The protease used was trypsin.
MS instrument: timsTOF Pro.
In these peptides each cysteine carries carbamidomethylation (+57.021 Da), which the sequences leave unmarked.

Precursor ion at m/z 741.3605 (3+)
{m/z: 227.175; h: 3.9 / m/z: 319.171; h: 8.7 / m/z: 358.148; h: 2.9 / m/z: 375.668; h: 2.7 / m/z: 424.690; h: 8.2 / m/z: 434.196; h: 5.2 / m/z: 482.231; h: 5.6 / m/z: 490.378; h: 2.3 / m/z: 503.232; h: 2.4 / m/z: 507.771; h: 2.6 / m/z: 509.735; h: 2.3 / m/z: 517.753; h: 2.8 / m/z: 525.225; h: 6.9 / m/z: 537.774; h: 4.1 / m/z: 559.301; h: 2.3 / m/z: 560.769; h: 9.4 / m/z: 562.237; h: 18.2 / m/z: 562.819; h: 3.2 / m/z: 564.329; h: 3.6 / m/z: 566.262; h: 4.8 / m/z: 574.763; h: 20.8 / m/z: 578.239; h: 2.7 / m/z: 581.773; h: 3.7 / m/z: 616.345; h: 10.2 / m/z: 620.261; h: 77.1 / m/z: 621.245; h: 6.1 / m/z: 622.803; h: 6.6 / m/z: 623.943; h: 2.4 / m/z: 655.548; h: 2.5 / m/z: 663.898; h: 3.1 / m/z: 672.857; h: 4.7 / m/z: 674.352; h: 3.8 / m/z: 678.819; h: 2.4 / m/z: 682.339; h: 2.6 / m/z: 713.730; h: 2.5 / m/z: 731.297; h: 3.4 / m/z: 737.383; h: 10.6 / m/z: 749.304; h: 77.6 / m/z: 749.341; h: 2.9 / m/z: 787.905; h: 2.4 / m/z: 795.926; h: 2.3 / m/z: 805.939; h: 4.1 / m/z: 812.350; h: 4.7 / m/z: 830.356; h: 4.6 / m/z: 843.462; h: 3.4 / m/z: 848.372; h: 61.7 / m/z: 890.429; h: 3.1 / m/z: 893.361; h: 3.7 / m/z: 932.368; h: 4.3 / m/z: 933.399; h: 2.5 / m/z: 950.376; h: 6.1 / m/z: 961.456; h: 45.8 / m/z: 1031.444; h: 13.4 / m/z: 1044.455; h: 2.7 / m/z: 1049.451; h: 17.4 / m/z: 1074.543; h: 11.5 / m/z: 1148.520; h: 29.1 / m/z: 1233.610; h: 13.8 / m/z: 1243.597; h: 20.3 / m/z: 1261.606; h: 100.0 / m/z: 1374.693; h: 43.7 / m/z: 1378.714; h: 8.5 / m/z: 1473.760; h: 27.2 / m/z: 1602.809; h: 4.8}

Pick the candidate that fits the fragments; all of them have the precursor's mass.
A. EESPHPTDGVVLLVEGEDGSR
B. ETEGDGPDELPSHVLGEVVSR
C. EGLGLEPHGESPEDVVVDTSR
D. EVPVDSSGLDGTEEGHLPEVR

EESPHPTDGVVLLVEGEDGSR, candidate A. Matched b and y ion counts: 20 for A, 0 for B, 1 for C and 0 for D.

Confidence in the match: near certain
Marked peaks: int LL at 227.175; y3 at 319.171; y8++ at 424.690; y4 at 434.196; b10++ at 525.225; y10++ at 537.774; b11++ at 574.763; y6 at 620.261; y7-H2O at 731.297; b14++ at 737.383; y7 at 749.304; y8-H2O at 830.356; y8 at 848.372; b8 at 893.361; b9-H2O at 932.368; b9 at 950.376; y9 at 961.456; b10-H2O at 1031.444; b10 at 1049.451; y10 at 1074.543; b11 at 1148.520; a12 at 1233.610; b12-H2O at 1243.597; b12 at 1261.606; b13 at 1374.693; b14 at 1473.760; b15 at 1602.809